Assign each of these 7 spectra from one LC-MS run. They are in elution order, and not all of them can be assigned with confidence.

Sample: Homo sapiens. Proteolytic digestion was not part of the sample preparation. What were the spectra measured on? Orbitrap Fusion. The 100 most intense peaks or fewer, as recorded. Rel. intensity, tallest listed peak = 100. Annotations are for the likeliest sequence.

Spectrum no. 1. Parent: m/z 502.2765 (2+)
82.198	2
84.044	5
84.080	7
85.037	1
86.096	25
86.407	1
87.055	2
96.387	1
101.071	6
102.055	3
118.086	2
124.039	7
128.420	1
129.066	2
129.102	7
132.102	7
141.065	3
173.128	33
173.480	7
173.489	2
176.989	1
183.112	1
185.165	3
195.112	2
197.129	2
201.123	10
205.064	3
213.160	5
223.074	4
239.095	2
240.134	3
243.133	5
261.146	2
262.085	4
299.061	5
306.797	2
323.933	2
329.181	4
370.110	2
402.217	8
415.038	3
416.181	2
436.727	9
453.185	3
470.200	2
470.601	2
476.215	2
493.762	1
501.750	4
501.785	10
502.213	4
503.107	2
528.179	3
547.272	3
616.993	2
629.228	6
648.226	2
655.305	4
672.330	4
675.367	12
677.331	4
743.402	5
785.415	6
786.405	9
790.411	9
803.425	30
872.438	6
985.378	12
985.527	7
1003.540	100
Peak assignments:
132.102  y1
261.146  y2
547.272  y5
675.367  y6
803.425  y7
402.217  y7^2
201.123  b2
329.181  b3
743.402  b7
872.438  b8
436.727  b8^2
243.133  y2-H2O
785.415  y7-H2O
786.405  y7-NH3
183.112  b2-H2O
173.128  a2
493.762  precursor-NH3^2
1003.540  precursor
84.044  E-H2O immonium
84.080  K-NH3 immonium
86.096  L/I immonium
101.071  Q immonium
102.055  E immonium
Likeliest peptide: SLQKTGQEL
How sure: strong
Modified residues: none
Molecular formula: C42H74N12O16
Precursor error: +3.9 ppm
Protein's organism: Homo sapiens
Order taken from the database: S1-L2, T5-Q7

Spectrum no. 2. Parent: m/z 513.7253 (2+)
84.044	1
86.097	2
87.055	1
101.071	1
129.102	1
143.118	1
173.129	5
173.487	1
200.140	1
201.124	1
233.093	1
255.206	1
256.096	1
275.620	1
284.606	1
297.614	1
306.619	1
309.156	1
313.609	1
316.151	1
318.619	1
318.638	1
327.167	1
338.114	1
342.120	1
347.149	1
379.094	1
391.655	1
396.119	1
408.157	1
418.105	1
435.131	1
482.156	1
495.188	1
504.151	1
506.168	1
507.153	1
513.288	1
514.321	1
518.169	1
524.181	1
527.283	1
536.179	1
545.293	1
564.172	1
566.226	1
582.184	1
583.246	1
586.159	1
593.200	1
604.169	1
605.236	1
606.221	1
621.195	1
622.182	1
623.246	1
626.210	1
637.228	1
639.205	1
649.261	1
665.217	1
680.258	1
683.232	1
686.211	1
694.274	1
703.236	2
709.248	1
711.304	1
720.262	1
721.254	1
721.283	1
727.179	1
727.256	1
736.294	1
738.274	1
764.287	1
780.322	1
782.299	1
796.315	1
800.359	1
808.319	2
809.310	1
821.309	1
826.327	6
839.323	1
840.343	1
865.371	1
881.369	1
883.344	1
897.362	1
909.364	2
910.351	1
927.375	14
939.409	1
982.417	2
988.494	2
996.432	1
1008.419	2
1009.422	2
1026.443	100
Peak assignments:
711.304  y7
826.327  y8
939.409  y9
201.124  b2
316.151  b3
694.274  b7
808.319  b8
809.310  y8-NH3
173.129  a2
780.322  a8
1026.443  precursor
86.097  L/I immonium
87.055  N immonium
Likeliest peptide: SLDSM[+15.9949]SGNVT
How sure: strong
Modified residues: oxidation on M5
Molecular formula: C39H67N11O19S
Precursor error: +2.4 ppm
Protein's organism: Homo sapiens
Order taken from the database: S4-G7, V9-T10

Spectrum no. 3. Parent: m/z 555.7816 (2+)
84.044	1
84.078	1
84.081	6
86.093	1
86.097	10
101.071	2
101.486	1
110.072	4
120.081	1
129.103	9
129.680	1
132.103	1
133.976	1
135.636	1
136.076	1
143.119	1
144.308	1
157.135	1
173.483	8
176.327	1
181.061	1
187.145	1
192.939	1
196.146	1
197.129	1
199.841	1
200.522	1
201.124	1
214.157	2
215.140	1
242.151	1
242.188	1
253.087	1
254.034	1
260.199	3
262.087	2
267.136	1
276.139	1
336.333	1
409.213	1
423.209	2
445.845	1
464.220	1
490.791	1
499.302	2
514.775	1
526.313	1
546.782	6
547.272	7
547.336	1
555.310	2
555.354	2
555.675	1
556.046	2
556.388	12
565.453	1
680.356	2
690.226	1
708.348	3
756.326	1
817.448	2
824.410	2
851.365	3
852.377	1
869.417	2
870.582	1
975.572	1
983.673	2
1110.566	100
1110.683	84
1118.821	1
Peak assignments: no ion series assigned
Likeliest peptide: unassigned

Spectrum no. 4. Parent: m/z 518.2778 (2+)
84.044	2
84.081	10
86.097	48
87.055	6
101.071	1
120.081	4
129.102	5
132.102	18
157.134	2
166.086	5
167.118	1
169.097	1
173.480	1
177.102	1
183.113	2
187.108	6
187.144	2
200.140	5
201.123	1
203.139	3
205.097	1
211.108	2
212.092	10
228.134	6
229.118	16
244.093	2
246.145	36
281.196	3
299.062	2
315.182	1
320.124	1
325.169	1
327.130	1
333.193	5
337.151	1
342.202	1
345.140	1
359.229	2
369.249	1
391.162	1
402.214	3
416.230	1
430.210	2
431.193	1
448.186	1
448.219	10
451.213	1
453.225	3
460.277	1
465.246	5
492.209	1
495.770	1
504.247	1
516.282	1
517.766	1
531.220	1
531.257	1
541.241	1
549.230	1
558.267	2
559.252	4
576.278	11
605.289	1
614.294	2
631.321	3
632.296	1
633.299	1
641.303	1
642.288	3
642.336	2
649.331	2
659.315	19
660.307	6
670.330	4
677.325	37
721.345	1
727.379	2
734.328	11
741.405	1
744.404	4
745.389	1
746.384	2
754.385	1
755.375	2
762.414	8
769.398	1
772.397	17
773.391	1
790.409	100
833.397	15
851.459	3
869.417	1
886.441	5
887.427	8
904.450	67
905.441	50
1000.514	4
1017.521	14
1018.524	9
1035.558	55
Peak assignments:
132.102  y1
246.145  y2
359.229  y3
460.277  y4
333.193  b3
448.219  b4
576.278  b5
677.325  b6
790.409  b7
904.450  b8
228.134  y2-H2O
229.118  y2-NH3
342.202  y3-NH3
833.397  y7-NH3
169.097  b2-NH3
315.182  b3-H2O
430.210  b4-H2O
431.193  b4-NH3
558.267  b5-H2O
559.252  b5-NH3
659.315  b6-H2O
772.397  b7-H2O
886.441  b8-H2O
887.427  b8-NH3
649.331  a6
762.414  a7
177.102  int GF-CO
205.097  int GF
244.093  int DQ
320.124  int GFD
327.130  int DQT-H2O
345.140  int DQT
391.162  int FDQ
448.186  int GFDQ
492.209  int FDQT
84.044  Q-NH3 immonium
84.081  K-NH3 immonium
86.097  L/I immonium
87.055  N immonium
101.071  Q immonium
120.081  F immonium
Likeliest peptide: KGFDQTINL
How sure: very strong
Modified residues: none
Molecular formula: C46H74N12O15
Precursor error: +1.3 ppm
Protein's organism: Homo sapiens
Order taken from the database: K1-F3

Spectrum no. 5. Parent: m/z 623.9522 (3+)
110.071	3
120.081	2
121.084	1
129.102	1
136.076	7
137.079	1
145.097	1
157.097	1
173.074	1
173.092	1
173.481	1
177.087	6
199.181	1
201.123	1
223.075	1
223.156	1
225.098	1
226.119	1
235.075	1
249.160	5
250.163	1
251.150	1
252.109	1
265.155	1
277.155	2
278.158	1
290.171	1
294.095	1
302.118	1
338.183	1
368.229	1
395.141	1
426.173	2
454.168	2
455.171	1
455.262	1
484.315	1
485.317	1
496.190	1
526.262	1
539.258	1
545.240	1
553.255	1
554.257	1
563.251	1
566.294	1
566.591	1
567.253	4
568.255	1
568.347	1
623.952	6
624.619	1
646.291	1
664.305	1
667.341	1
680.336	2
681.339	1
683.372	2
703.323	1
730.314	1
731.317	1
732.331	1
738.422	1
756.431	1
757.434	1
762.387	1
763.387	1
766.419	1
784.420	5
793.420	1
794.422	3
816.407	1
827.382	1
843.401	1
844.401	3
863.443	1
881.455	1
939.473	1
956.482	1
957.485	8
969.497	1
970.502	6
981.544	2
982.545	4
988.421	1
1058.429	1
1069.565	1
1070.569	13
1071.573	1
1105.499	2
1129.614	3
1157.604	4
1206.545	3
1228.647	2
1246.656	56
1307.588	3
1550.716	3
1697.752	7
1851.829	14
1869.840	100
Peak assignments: no ion series assigned
Likeliest peptide: no reliable match

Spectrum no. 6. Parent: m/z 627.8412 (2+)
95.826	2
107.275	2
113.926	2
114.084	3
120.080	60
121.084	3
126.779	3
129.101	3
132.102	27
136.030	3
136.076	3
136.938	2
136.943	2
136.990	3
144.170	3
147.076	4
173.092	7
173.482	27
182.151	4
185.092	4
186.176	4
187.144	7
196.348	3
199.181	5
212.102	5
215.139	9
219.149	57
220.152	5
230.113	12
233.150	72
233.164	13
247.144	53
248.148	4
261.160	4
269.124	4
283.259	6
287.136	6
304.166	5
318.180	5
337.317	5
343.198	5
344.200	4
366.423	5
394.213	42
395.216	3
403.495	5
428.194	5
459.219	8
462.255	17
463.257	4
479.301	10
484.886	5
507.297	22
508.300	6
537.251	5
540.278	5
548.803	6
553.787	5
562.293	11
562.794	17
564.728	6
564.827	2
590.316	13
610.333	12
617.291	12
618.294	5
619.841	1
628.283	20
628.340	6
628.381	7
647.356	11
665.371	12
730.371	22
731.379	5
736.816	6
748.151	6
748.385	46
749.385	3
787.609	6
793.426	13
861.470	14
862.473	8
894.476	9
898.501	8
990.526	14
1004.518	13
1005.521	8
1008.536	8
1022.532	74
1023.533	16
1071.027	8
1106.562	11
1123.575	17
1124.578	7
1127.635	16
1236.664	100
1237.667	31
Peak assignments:
132.102  y1
233.150  y2
462.255  y5
590.316  y7
748.385  y9
861.470  y10
1008.536  y11
247.144  b2
394.213  b3
507.297  b4
665.371  b6
793.426  b8
894.476  b9
1022.532  b11
1123.575  b12
215.139  y2-H2O
343.198  y4-H2O
730.371  y9-H2O
990.526  y11-H2O
647.356  b6-H2O
1004.518  b11-H2O
219.149  a2
479.301  a4
173.092  int AT
212.102  int TGA-H2O
230.113  int TGA
233.164  int FI-CO
261.160  int FI
287.136  int GTGA
318.180  int FIG
120.080  F immonium
121.084  F immonium isotope
220.152  a2 isotope
248.148  b2 isotope
395.216  b3 isotope
463.257  y5 isotope
508.300  b4 isotope
731.379  y9-H2O isotope
749.385  y9 isotope
862.473  y10 isotope
1005.521  b11-H2O isotope
1023.533  b11 isotope
1124.578  b12 isotope
Likeliest peptide: FVFIGTGATGATL
How sure: very strong
Modified residues: none
Molecular formula: C59H91N13O17
Precursor error: +1.8 ppm
Protein's organism: Homo sapiens
Order taken from the database: F1-V2, G5-T6, G7-A8, G10-A11

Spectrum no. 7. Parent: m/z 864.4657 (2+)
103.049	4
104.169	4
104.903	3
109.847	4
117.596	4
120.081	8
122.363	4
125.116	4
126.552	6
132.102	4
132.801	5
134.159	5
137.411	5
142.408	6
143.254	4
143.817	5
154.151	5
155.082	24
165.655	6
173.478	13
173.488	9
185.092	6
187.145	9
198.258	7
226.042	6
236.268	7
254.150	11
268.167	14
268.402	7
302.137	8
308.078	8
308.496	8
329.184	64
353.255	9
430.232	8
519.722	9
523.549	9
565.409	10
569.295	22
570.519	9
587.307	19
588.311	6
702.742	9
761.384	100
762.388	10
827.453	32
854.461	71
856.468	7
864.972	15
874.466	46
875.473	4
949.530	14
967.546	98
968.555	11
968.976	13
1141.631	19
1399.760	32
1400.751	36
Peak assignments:
329.184  y4
430.232  y5
761.384  y8
874.466  y9
1141.631  y12
587.307  b6
854.461  b9
967.546  b10
1399.760  b14
856.468  y9-H2O
268.167  b3-H2O
569.295  b6-H2O
949.530  b10-H2O
187.145  a2
155.082  int PG
185.092  int PS
254.150  int PGV
302.137  int ATE
120.081  F immonium
588.311  b6 isotope
762.388  y8 isotope
875.473  y9 isotope
968.555  b10 isotope
Likeliest peptide: TLATEAPGLIPSFTPGVG
How sure: strong
Modified residues: none
Molecular formula: C79H126N18O25
Precursor error: +1.6 ppm
Protein's organism: Homo sapiens
Order taken from the database: T1-A6, P7-L9, P11-F13, P15-G18